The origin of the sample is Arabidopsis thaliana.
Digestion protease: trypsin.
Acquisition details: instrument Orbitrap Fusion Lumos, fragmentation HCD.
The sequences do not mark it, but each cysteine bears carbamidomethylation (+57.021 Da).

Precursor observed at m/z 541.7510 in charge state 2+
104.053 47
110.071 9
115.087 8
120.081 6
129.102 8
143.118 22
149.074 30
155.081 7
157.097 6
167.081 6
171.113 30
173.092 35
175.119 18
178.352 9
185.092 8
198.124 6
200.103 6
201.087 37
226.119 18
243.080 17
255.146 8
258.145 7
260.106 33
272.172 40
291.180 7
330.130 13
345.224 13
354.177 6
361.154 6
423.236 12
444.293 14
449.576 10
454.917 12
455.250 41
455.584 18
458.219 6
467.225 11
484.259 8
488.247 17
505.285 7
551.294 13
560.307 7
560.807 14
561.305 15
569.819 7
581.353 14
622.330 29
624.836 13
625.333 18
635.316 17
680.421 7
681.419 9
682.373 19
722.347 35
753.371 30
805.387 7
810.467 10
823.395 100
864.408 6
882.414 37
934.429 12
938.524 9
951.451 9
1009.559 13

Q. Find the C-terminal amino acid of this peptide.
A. Arginine, written R.

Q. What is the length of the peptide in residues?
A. The peptide has 9 residues.

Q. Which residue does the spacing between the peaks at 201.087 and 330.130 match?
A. The step is 129.043; glutamate (E) has residue mass 129.043 and matches it.

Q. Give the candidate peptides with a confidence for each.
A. AEEMAQTFR
How sure: very high

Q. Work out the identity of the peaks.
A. Imm-M = 104.053; Imm-F = 120.081; a2 = 173.092; y1 = 175.119; b2 = 201.087; b3 = 330.130; y3 = 423.236; y4 = 551.294; y5 = 622.330; y6 = 753.371; y7-H2O = 864.408; y7 = 882.414
Likely co-fragmented peptide: VASPQQAQEVHVAVR, charge 3, m/z 540.29; its peaks: b2 = 171.113; b3 = 258.145; y3 = 345.224; y4 = 444.293; y5 = 581.353; y6 = 680.421